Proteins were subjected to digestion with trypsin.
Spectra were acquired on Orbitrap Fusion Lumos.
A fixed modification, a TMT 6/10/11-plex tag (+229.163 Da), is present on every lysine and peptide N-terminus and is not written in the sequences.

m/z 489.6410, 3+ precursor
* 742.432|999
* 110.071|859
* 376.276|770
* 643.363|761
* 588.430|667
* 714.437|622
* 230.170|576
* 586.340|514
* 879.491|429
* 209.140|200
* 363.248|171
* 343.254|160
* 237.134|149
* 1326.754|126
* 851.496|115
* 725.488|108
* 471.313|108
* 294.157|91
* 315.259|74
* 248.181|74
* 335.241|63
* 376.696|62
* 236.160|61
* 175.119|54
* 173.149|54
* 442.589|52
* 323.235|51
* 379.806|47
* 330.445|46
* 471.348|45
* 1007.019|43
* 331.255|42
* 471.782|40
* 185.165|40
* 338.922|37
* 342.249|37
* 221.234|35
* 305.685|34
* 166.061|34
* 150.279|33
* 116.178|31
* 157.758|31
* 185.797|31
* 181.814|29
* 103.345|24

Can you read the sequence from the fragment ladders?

Taking the precursor at m/z 489.6410 with its charge of 3+, we get a neutral mass of 1465.901 Da.

y ladder (C-terminus first), start = water + proton (19.018):
y1 376.276: +357.258 = K(+229.16)
y3 588.430: +212.154 = possibly L/I + V
y4 725.488: +137.058 = H
MH+ minus the last y ion: 741.42 = a gap of unknown composition

With a proton (1.007) as the starting point, the b ladder from the N-terminus reads:
b1 343.254: +342.247 = L/I with the terminal +229.16
b2 471.313: +128.059 = Q
b3 586.340: +115.027 = D
b4 643.363: +57.023 = G
b5 742.432: +99.069 = V
b6 879.491: +137.059 = H
Beyond the last b ion, up to the whole peptide (MH+, less water): 569.41 = a gap of unknown composition

Combined: LQDGVH<212.154>K. These steps give only the mass of each gap. I and L are not distinguished.

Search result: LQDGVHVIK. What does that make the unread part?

212.154 Da is VI, whose residues add up to 212.152.
The peptide's calculated mass is 1465.902 Da.

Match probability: 99%
Fragment annotation: 110.071 immonium H, 209.140 VH-28 internal, 230.170 tag ion, 237.134 VH internal, 294.157 GVH internal, 315.259 a1, 343.254 b1, 363.248 y4^2, 376.276 y1, 471.313 b2, 471.348 y2-18, 586.340 b3, 588.430 y3, 643.363 b4, 714.437 a5, 725.488 y4, 742.432 b5, 851.496 a6, 879.491 b6